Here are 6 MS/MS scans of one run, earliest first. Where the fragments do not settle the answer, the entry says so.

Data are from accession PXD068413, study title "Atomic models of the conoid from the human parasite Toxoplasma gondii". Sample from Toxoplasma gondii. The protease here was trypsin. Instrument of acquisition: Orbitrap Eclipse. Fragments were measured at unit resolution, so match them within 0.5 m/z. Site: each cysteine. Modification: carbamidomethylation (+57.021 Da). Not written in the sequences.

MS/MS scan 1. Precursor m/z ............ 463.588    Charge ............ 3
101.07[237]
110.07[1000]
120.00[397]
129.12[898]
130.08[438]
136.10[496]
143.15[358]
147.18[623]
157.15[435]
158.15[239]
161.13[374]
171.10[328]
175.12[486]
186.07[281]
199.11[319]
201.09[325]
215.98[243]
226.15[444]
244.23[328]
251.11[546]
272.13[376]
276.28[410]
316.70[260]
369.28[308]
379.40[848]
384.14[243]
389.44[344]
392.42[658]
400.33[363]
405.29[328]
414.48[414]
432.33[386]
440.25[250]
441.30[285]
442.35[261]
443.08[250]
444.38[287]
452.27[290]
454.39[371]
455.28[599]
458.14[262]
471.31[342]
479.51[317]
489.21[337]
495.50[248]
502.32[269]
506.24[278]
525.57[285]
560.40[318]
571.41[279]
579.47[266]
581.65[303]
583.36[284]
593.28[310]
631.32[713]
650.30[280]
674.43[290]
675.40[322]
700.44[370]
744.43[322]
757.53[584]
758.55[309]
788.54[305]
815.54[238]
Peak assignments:
129.12,y1-H2O
147.18,y1
161.13,a2
432.33,b5
479.51,y10(2+)
489.21,y4
560.40,y5
631.32,y6
744.43,y7
815.54,y8
Candidate: TSAATAAALAAADRK
How sure: 85%
Other contenders: anything else (15%)

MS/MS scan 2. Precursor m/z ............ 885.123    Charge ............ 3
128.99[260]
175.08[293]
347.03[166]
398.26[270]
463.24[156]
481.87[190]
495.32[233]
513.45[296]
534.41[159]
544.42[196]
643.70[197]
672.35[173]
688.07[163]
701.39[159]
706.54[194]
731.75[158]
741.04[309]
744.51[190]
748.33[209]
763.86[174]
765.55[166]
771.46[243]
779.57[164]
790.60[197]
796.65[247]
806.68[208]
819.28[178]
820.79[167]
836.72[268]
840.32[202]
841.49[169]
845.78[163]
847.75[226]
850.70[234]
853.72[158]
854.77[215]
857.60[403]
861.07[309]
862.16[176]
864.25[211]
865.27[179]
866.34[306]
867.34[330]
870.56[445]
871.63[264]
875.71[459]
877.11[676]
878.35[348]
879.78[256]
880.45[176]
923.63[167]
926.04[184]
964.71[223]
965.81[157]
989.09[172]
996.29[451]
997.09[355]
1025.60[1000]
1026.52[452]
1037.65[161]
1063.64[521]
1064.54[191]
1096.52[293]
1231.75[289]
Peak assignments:
513.45,y10(2+)
544.42,y5
706.54,b14-H2O(2+)
744.51,y7
779.57,b15(2+)
845.78,y17(2+)
964.71,b9
965.81,b9 M+1
1025.60,y10
1026.52,y10 M+1
1063.64,b10
1064.54,b10 M+1
1096.52,y11
1231.75,b12
Candidate: KKEGYEASAVPAPTQAPPSSLGPNEK
How sure: 60%
Other contenders: anything else (40%)

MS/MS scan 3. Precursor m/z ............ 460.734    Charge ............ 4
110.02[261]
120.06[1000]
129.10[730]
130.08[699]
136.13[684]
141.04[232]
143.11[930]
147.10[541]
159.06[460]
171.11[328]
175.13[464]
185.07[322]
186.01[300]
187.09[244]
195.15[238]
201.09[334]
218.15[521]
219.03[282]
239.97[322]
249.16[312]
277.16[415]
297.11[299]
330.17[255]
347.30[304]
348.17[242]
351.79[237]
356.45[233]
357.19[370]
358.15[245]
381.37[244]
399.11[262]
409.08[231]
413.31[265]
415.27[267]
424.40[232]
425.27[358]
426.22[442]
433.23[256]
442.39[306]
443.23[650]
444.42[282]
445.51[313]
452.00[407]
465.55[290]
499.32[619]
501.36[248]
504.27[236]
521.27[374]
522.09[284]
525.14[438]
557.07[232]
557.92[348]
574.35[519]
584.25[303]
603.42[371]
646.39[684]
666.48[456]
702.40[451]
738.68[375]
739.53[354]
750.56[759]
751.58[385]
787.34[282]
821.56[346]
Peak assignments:
110.02,imm. H
120.06,imm. F
143.11,a2
159.06,imm. W
171.11,b2
175.13,y1
351.79,y5(2+)
504.27,b10-H2O(2+)
525.14,y13(3+)
574.35,y4
666.48,y10(2+)
702.40,y5
738.68,y12(2+)
787.34,y13(2+)
Candidate: GLPPSGSWQDLKDHFR
How sure: 90%
Other contenders: none found

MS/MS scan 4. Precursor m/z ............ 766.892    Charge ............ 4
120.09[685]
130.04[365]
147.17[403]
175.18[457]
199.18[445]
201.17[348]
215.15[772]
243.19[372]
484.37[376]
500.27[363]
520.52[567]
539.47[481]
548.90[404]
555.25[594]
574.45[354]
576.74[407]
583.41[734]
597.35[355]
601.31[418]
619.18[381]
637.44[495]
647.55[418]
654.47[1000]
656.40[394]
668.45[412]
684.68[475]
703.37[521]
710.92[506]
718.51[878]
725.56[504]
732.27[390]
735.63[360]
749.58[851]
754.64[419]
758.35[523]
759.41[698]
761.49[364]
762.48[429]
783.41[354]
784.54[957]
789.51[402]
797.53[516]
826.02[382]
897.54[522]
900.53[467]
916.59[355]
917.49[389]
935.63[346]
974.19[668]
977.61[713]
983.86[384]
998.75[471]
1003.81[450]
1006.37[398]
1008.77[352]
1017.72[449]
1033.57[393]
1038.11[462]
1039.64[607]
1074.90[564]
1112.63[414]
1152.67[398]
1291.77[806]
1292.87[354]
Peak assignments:
175.18,y1
520.52,b9(2+)
647.55,y5
718.51,y6
762.48,precursor-H2O(4+)
789.51,y7
797.53,b7
900.53,y17(2+)
916.59,b17(2+)
917.49,y8
974.19,b18(2+)
1017.72,b19(2+)
1039.64,b9
1074.90,b20(2+)
1152.67,b10
Candidate: ATRPEELLELLGGSHDLDSNQAAM[+15.9949]VLIR
How sure: 90%
Other contenders: none found

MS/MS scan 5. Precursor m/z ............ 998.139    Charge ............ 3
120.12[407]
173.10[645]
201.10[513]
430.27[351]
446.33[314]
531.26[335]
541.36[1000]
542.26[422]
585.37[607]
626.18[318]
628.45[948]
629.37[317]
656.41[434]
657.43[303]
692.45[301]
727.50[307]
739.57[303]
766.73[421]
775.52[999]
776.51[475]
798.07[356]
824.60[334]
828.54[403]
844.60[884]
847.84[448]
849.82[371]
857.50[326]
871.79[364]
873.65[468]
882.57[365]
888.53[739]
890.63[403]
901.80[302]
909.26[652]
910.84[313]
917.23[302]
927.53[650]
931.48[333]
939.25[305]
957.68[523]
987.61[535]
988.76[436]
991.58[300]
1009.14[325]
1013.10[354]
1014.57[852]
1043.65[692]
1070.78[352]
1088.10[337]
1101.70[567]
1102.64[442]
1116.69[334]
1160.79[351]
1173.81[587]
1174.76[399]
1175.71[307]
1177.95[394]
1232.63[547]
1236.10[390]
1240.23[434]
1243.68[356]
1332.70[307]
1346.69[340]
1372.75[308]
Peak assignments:
173.10,a2
201.10,b2
585.37,y6
656.41,y7
727.50,y8
739.57,b15(2+)
824.60,b17(2+)
828.54,y9
857.50,b9
957.68,y10
1014.57,y11
1101.70,y12
1102.64,y12 M+1
Candidate: AEVSDVANAVYDGADAVMLSGETAAGNAPAR
How sure: 90%
Other contenders: none found

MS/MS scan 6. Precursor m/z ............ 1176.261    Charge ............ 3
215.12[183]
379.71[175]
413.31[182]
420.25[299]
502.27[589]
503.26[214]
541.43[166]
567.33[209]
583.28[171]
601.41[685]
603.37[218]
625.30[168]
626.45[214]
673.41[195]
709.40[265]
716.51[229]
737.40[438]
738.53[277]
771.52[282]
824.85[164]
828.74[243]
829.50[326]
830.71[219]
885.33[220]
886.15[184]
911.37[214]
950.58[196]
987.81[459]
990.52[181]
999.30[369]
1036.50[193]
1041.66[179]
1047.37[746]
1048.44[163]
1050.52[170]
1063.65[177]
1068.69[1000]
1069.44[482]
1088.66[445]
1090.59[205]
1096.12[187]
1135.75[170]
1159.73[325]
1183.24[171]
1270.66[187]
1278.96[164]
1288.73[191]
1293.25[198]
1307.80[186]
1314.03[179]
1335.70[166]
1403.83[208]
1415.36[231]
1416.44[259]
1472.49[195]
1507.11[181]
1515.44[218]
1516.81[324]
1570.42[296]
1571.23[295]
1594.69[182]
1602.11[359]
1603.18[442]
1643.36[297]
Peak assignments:
502.27,y4
503.26,y4 M+1
567.33,b6-H2O
601.41,y5
716.51,y6
828.74,y23(3+)
829.50,y7
1063.65,y30(3+)
1088.66,y10
1159.73,y11
1270.66,b24(2+) or y12-H2O
1288.73,y12
1403.83,y13
1415.36,y26(2+)
1515.44,y28(2+)
1516.81,y14
1594.69,y30(2+)
Candidate: ELPSASLCGEETRGPSLLLLDEATSALDVPTER
How sure: 90%
Other contenders: none found